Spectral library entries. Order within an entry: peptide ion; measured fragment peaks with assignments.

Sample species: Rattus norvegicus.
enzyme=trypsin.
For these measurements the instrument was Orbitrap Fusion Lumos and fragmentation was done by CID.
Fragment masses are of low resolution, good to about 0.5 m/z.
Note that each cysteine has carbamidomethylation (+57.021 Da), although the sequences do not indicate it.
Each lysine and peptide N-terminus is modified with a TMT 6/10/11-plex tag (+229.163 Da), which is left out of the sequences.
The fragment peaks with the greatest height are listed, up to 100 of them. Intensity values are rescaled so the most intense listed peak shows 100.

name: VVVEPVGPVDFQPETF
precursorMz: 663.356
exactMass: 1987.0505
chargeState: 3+
mass|INTENSITY|Annotation
230.22|10|
267.03|13|y2
328.14|14|
368.37|11|
377.72|7|
426.68|19|
427.92|6|
432.28|7|
449.35|6|
455.22|19|
458.32|8|
463.31|7|
471.47|10|
475.12|12|
486.25|8|
488.54|8|
493.17|100|y4
494.25|14|y4+i
527.25|6|b3
528.89|5|
531.43|12|
533.05|7|
545.24|6|
550.35|10|
551.30|9|
552.24|13|
553.81|11|b9^2
556.81|6|
560.01|13|
560.85|6|
562.33|6|
569.45|18|
571.55|15|
572.71|19|
576.79|6|
579.06|12|
580.72|20|
587.63|7|
590.36|11|
596.50|15|
597.96|9|
599.11|19|
602.85|10|
607.17|11|
608.28|65|
609.22|7|
612.91|15|
614.56|6|
615.45|7|
616.24|6|
618.26|9|
619.17|15|
622.19|26|
627.24|8|
628.26|6|
630.55|7|
631.50|26|
635.24|32|
637.21|14|
640.77|10|
642.23|17|
644.28|23|
645.54|77|
647.48|7|
648.82|14|
650.45|7|
651.70|19|
654.27|19|
655.31|19|
656.38|63|b4
657.30|16|b4+i
671.34|6|
684.21|20|b11^2
684.91|18|
722.90|7|
755.66|11|
791.89|7|
798.73|6|
801.26|6|
828.89|9|
839.18|7|
841.40|13|
852.43|68|b6 or b14-H2O^2
853.47|34|
872.10|9|
883.36|6|y7
884.37|7|
889.96|8|
903.29|6|
909.48|24|b7
910.51|15|b7+i
911.97|51|b15^2
959.30|8|
1066.54|9|
1079.51|23|y9
1080.80|7|
1105.68|16|b9
1119.48|9|y10-NH3
1136.56|23|y10
1495.67|16|b12
ID confidence: 0.99